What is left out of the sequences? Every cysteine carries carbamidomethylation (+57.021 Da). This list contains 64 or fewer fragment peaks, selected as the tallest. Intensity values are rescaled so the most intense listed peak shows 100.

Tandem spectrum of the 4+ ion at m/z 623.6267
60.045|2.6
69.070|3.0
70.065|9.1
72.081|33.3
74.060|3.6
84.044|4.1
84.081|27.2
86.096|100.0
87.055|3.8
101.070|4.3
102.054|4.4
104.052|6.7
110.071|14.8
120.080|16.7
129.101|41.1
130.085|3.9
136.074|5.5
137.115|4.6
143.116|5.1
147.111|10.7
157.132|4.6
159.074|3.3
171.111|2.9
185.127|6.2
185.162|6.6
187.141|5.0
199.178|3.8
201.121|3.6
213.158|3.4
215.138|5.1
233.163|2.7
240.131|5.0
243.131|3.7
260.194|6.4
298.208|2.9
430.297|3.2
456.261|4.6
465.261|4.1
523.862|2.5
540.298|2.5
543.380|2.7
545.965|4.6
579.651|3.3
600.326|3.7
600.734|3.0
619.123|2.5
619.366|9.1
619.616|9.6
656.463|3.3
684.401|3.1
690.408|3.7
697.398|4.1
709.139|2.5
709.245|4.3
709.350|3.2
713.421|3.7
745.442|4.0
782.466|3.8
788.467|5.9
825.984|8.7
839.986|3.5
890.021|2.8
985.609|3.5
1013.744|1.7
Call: KELASALKSALSGHLETVILGLLK
Confidence in the match: very high
Other possibilities: none found
Modifications: none; Precursor mass error: -0.3 ppm; Matched intensity: 81%
Assigned peaks: 60.045 immonium S | 72.081 immonium V | 74.060 y1^2 | 84.044 immonium E-18 | 84.081 immonium K-17 | 86.096 immonium L/I | 102.054 immonium E | 110.071 immonium H | 129.101 y1-18 | 130.085 y1-17 | 143.116 internal LG-28 | 147.111 y1 | 157.132 internal LA-28 | 159.074 internal AS | 171.111 internal LG | 185.127 internal LA | 185.162 internal VI-28 | 187.141 y3^2 | 201.121 internal LS | 213.158 internal VI | 215.138 internal EL-28 | 240.131 b2-18 | 243.131 internal EL | 260.194 y2 | 430.297 y4 | 456.261 b9-17^2 | 465.261 b14^3 | 543.380 y5 | 545.965 b16^3 | 579.651 b17^3 | 600.326 b6 | 619.123 prec-18^4 | 619.366 prec-17^4 | 619.616 prec-17^4 isotope | 656.463 y6 | 690.408 y13^2 | 713.421 b7 | 745.442 y22^3 | 782.466 y15^2 | 788.467 y23^3 | 825.984 y16^2 | 890.021 y17^2 | 985.609 y9

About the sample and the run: Organism of origin: Homo sapiens. Experimental condition: strain: U2OS; material: cells; method: SILAC labelling, Q Exactive. For digestion, trypsin was used. Method used for fragmentation: HCD.